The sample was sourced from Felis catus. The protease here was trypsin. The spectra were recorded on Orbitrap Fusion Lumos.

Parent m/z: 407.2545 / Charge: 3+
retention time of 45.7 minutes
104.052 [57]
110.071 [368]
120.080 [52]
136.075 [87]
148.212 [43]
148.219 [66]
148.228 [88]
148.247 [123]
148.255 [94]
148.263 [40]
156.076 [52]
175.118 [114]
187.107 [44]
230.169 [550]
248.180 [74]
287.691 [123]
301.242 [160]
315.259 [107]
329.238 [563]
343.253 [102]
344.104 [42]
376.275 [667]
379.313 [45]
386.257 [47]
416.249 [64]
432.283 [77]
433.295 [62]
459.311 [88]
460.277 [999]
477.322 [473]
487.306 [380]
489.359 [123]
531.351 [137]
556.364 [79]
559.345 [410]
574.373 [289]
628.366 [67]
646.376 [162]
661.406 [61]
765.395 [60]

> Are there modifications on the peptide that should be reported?
Yep: a TMT 6/10/11-plex tag on the N-terminus and a TMT 6/10/11-plex tag on K7.

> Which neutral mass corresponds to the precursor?
1218.742 Da, from (m/z − 1.00728) × 3.

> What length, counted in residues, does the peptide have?
It contains 7 residues.

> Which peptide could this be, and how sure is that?
(tmt)-VMVSPTK(tmt) (0.99)

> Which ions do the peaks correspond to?
104.052 is imm M; 187.107 is int(VS); 230.169 is tag ion; 287.691 is y3++; 301.242 is a1; 329.238 is b1; 376.275 is y1; 432.283 is a2; 459.311 is y2-H2O; 460.277 is b2; 477.322 is y2; 531.351 is a3; 556.364 is y3-H2O; 559.345 is b3; 574.373 is y3; 628.366 is b4-H2O; 646.376 is b4; 661.406 is y4

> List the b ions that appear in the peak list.
b1, b2, b3 and b4.

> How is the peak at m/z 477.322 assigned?
m/z 477.322 is labelled y2, which refers to the last 2 residues (TK), charge 1+.

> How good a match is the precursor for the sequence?
By calculation the m/z is 407.2543, which means an error of +0.4 ppm.

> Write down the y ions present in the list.
y1, y2, y3 and y4.